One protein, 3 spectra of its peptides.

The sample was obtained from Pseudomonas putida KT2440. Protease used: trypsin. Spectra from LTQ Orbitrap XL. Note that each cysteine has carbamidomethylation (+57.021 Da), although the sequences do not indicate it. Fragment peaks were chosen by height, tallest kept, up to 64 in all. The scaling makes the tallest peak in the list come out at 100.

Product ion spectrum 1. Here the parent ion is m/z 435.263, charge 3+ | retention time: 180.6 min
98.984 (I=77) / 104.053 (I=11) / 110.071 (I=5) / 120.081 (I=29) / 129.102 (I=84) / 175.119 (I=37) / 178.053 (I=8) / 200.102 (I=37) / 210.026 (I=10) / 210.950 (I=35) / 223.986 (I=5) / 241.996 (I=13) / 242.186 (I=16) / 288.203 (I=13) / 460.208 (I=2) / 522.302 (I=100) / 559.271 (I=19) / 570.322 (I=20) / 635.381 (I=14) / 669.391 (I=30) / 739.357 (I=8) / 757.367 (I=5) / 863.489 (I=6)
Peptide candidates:
1. AQLKEVLSFLR (99%)
Peak labels:
immonium F	120.081
y1	175.119
b2	200.102
int LK	242.186
y2	288.203
y4	522.302
b5	570.322
y5	635.381
b6	669.391
y7	863.489

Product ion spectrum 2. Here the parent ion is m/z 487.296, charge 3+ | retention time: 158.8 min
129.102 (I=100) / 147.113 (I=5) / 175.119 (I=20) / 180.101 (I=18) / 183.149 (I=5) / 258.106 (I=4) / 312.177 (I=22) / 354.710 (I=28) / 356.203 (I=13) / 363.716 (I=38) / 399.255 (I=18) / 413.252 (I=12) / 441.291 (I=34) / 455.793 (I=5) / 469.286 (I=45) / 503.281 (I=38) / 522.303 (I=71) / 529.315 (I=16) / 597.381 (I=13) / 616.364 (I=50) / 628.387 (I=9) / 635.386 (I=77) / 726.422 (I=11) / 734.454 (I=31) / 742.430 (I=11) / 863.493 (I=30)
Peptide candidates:
1. RAQLKEVLSFLR (99%)
Peak labels:
y1	175.119
b6-H2O^2	354.710
b3	356.203
b6^2	363.716
b7^2	413.252
a4	441.291
b4	469.286
y4	522.303
b5	597.381
y5	635.386
b6	726.422
y6	734.454
y7	863.493

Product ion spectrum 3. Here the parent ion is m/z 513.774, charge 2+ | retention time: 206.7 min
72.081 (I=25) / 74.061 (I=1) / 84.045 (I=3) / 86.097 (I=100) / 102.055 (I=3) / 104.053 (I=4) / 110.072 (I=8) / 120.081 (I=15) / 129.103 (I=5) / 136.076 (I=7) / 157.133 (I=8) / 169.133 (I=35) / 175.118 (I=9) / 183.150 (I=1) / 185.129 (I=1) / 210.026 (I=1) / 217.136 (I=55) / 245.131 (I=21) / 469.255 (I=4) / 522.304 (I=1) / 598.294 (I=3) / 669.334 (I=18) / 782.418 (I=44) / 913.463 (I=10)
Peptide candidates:
1. IMLAEFFR (99%)
Peak labels:
immonium E-H2O	84.045
immonium L/I	86.097
immonium E	102.055
immonium M	104.053
immonium F	120.081
int LA-CO	157.133
y1	175.118
int LA	185.129
a2	217.136
b2	245.131
y3	469.255
y4	598.294
y5	669.334
y6	782.418
y7	913.463

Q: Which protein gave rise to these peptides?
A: NADH-quinone oxidoreductase subunit C/D (nuoC, Q88FH5).

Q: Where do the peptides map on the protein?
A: RAQLKEVLSFLR (48-59), AQLKEVLSFLR (49-59), IMLAEFFR (302-309).

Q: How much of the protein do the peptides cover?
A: Out of 593 residues, 20; that is 3%.